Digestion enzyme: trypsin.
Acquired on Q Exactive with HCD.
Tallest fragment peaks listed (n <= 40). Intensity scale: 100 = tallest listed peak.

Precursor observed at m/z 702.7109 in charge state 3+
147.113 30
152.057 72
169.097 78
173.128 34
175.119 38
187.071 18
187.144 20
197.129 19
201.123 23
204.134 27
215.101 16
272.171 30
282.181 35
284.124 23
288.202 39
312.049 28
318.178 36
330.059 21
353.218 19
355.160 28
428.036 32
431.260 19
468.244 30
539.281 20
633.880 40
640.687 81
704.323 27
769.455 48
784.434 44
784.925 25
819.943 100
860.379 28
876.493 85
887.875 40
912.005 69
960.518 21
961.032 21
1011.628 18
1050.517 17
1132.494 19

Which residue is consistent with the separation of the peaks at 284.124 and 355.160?
The match is alanine (A): gap 71.036, residue mass 71.037.

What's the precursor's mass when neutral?
From (m/z − 1.00728) × 3 we get 2105.111 Da.

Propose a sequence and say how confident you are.
ADPALAADDERVLPIQINGK 0.99

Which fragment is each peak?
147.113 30 y1
152.057 72 ?
169.097 78 int. PA
173.128 34 ?
175.119 38 ?
187.071 18 b2
187.144 20 ?
197.129 19 ?
201.123 23 ?
204.134 27 y2
215.101 16 ?
272.171 30 ?
282.181 35 int. PAL
284.124 23 b3
288.202 39 ?
312.049 28 ?
318.178 36 y3
330.059 21 ?
353.218 19 int. PALA
355.160 28 b4
428.036 32 ?
431.260 19 y4
468.244 30 b5
539.281 20 b6
633.880 40 y11++
640.687 81 y18+++
704.323 27 ?
769.455 48 y7
784.434 44 ?
784.925 25 ?
819.943 100 y15++
860.379 28 ?
876.493 85 y16++
887.875 40 ?
912.005 69 y17++
960.518 21 ?
961.032 21 ?
1011.628 18 ?
1050.517 17 ?
1132.494 19 ?